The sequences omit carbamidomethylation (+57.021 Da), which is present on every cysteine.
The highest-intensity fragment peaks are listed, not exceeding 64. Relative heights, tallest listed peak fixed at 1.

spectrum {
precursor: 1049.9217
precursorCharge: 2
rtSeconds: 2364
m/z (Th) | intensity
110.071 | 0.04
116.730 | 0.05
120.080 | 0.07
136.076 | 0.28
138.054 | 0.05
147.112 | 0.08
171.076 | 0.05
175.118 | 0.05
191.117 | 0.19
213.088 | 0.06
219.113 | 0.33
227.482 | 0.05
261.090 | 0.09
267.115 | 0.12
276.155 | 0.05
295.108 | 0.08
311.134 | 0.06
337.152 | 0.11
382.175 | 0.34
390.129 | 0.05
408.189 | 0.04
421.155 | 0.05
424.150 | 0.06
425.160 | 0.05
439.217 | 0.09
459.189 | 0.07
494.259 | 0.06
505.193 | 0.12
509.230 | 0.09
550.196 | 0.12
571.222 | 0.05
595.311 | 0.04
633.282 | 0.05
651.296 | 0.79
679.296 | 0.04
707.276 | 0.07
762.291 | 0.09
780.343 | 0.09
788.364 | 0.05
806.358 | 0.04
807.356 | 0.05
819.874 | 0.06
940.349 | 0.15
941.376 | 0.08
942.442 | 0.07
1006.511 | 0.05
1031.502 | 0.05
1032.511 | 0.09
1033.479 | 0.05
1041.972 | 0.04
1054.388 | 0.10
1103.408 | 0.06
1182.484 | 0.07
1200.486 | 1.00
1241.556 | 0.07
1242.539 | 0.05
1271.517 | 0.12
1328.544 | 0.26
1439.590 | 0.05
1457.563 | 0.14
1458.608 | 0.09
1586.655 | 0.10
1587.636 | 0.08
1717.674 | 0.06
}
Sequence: AFYMEEGAPYCEPDYEK
Certainty: 99%
Mods: only the fixed ones | Formula: C94H127N19O32S2 | Calculated mass: 2097.8336 Da | Explained intensity: 65% | Bond coverage: 10 of 16 | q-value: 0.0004 | Precursor neutral mass: 2097.829 Da
Peak identities:
120.080 immonium F
136.076 immonium Y
147.112 y1
191.117 a2
213.088 internal PD
219.113 b2
261.090 internal ME
267.115 internal YM-28
276.155 y2
295.108 internal YM
382.175 b3
390.129 internal MEE
421.155 internal PYC
424.150 internal YME
439.217 y3
505.193 internal EPDY
550.196 internal PYCE
571.222 internal FYME
633.282 y5-18
651.296 y5
780.343 y6
1182.484 y9-18
1200.486 y9
1271.517 y10
1328.544 y11
1439.590 y12-18
1717.674 y14

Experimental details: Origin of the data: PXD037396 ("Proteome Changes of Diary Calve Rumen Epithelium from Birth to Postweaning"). The sample is from Bos taurus. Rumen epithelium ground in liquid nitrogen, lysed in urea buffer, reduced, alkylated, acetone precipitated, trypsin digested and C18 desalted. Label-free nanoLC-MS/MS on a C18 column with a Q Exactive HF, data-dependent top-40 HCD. Recorded for this sample: strain: Holstein; material: rumen epithelium. The proteins were cleaved with trypsin. Run on Q Exactive HF, fragmented with HCD.